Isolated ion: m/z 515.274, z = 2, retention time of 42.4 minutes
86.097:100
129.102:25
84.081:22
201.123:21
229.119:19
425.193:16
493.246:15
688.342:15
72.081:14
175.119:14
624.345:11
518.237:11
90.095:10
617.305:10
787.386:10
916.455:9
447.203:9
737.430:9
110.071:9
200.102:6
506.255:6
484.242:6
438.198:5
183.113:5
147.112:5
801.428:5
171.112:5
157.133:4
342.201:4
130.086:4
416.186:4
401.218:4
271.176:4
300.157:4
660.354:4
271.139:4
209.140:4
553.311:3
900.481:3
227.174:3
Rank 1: IDIAVHSM(ox)K
Reliability: 99%
Mods: oxidation on M8 | Formula: C44H76N12O14S | Calculated monoisotopic mass: 1028.5325 Da | Share of listed intensity explained: 70% | Bond coverage: 6 of 8 | Protein: Porphobilinogen deaminase, chloroplastic (CHLRE_16g663900v5, A8JFB1) | Order taken from the database: H6-M8
Peak assignments: [(86.097, "L/I immonium"), (129.102, "y(1)-H2O+"), (84.081, "K-NH3 immonium"), (201.123, "a(2)+"), (229.119, "b(2)+"), (688.342, "y(6)+"), (72.081, "V immonium"), (624.345, "y(6)-CH4SO+"), (518.237, "y(4)+"), (617.305, "y(5)+"), (916.455, "y(8)+"), (737.430, "y(7)-CH4SO+"), (110.071, "H immonium"), (147.112, "y(1)+"), (801.428, "y(7)+"), (171.112, "internal-AV"), (342.201, "b(3)+"), (130.086, "y(1)-NH3+"), (401.218, "y(7)++"), (300.157, "internal-DIA"), (553.311, "y(5)-CH4SO+")]

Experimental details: Species of origin: Chlamydomonas reinhardtii. Conditions of this sample: material: soluble secretome of mating gametes; extract: SDS-PAGE gel slice, tryptic digest. The digesting enzyme was trypsin. Note that the instrument was Orbitrap Fusion.